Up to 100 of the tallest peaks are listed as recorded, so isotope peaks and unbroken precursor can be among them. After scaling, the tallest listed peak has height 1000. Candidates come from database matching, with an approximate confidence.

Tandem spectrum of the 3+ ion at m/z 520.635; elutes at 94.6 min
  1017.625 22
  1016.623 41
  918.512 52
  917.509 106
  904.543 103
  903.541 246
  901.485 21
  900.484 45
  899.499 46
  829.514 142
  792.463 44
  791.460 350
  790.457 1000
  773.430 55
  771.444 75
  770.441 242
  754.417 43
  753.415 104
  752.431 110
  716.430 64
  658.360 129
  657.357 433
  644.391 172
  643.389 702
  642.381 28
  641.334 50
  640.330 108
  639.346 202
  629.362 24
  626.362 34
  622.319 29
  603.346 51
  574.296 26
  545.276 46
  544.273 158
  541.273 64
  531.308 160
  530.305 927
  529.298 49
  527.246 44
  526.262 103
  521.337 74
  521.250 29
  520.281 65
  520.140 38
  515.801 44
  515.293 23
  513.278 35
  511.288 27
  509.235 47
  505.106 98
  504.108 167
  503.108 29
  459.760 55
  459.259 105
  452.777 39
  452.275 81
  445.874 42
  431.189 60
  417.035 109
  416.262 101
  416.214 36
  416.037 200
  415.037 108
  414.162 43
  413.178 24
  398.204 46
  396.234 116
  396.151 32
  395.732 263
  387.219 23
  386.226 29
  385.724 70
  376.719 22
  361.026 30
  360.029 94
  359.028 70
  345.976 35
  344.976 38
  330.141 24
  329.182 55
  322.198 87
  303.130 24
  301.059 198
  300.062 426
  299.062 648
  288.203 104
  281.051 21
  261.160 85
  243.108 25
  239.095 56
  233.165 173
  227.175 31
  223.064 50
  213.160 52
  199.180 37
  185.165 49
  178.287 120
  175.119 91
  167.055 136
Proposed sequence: QSNTLLIFINQIR, probability 99%
Monoisotopic mass: 1558.8831 Da
Explained intensity: 66%
Cleavages seen: 10 of 12
Protein: Protein RecA (recA, P0A7G8)
Fragment annotation:
ion	m/z
y6	790.46
y4	530.31
y5	643.39
b6	657.36
y6 13C	791.46
y6++	395.73
y7	903.54
b7	770.44
b6-H2O	639.35
IF-CO internal	233.17
y5 13C	644.39
y4 13C	531.31
b5	544.27
b6 13C	658.36
y6++ 13C	396.23
b7-H2O	752.43
b6-NH3	640.33
b8	917.51
b7-NH3	753.42
y2	288.20
y7 13C	904.54
b5-H2O	526.26
y3	416.26
y1	175.12
y5++	322.20
IF internal	261.16
y7++	452.28
b7 13C	771.44
b4	431.19
y6-NH3	773.43
NTL internal	329.18
b8 13C	918.51
b6-NH3 13C	641.33
b5 13C	545.28
b8-H2O	899.50
b8-NH3	900.48
b5-NH3	527.25
y6 13C2	792.46
b4-NH3	414.16
b7-NH3 13C	754.42
y8	1016.62
y7++ 13C	452.78
LL-CO internal	199.18
SNTL internal	416.21
y4-NH3	513.28
y5-NH3	626.36
LL internal	227.18
NQ internal	243.11
b4-H2O	413.18
b3	330.14
SNT internal	303.13
a6	629.36
y6-NH3++	387.22
y8 13C	1017.63
b8-NH3 13C	901.49

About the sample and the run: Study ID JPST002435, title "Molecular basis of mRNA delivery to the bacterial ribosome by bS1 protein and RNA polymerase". The sample analysed here came from Escherichia coli. Conditions of this sample: fraction: peptide SEC fraction 11. Proteins were subjected to digestion with trypsin. MS used: Orbitrap Fusion Lumos.